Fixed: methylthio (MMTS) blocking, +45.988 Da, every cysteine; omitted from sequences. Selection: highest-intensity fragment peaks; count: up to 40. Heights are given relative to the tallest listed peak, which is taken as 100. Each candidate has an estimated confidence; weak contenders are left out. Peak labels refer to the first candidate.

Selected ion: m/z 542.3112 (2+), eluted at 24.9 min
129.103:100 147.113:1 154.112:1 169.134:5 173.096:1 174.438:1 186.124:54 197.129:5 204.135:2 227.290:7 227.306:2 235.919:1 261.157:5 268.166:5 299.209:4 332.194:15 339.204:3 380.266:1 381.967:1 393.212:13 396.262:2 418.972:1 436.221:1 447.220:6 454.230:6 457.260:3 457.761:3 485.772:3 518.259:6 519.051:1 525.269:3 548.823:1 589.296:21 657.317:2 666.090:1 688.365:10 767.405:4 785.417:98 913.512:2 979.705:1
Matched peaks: 129.103 = y1-H2O, 147.113 = y1, 169.134 = int. PV-CO, 186.124 = y2-H2O, 197.129 = int. PV, 204.135 = y2, 261.157 = y3, 268.166 = int. PVA, 299.209 = b3, 332.194 = y4, 339.204 = int. PVAA, 393.212 = y9++, 396.262 = b4, 447.220 = y5, 454.230 = int. PVAAD, 457.260 = y10++, 457.761 = y10++ isotope, 485.772 = y11++, 518.259 = y6, 525.269 = int. PVAADA, 589.296 = y7, 688.365 = y8, 767.405 = y9-H2O, 785.417 = y9, 913.512 = y10
Peptide matches:
  LGKPVAADAGGK	99%
Modified residues: none
Elemental formula: C47H82N14O15
Monoisotopic mass: 1082.6084 Da
Bond coverage: 11 of 11
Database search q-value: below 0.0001
Residues whose order the peaks leave open: none

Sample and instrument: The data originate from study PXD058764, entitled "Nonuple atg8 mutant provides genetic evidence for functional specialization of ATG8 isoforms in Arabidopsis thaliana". Biological source: Arabidopsis thaliana. Seedlings in ½ MS or nitrogen-free ½ MS overnight, 50 µM biotin 1 h; streptavidin pull-down, on-bead trypsin digestion; nanoLC C18 120 min gradient, Orbitrap Exploris 480 DDA with FAIMS (CV −45/−60/−75 V). Sample conditions: strain: Col-0; material: seedlings, 7-day-old; extract: streptavidin pull-down of biotinylated proteins, on-bead trypsin digest. The proteins were cleaved with trypsin. Instrument and fragmentation method: Orbitrap Exploris 480, HCD.